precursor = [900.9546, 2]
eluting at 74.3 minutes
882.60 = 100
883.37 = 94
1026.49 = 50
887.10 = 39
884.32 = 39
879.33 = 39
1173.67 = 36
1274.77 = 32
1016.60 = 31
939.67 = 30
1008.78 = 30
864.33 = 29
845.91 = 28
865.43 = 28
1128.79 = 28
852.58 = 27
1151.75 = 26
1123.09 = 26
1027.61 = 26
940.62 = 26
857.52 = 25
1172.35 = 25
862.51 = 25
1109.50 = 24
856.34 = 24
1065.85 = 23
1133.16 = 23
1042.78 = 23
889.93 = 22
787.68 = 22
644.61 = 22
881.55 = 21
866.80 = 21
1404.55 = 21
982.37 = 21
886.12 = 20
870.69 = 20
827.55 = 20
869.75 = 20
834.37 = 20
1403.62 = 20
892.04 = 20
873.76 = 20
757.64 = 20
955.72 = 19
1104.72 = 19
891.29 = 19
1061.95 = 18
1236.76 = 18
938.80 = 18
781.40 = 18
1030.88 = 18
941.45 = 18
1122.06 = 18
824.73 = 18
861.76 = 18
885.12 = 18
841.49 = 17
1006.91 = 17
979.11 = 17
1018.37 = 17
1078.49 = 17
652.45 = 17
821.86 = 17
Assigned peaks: 652.45 -> y6, 781.40 -> y7, 852.58 -> y8, 939.67 -> y9, 1026.49 -> y10, 1173.67 -> y11, 1274.77 -> y12, 862.51 -> b9, 1236.76 -> b13, 892.04 -> parent-H2O(2+), 1027.61 -> y10 13C
Likeliest peptide: GGGLIETFSSAESIFGTK
Probability correct: 99%
Mods: none
Formula: C80H125N19O28
Calculated monoisotopic mass: 1799.8941 Da
Error: +0.3 ppm
Intensity explained: 18%
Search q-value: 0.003

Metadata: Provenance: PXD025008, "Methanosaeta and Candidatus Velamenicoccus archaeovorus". Sample details: run type: fraction series; organism: Methanosaeta and Candidatus Velamenicoccus archaeovorus (enrichment culture); material: cells; medium: methanogenic medium with limonene as carbon source; fraction: gel slice 02. The peptides result from digestion with trypsin. Instrument: LTQ Orbitrap Velos, CID. Expect fragment mass errors of up to 0.5 m/z.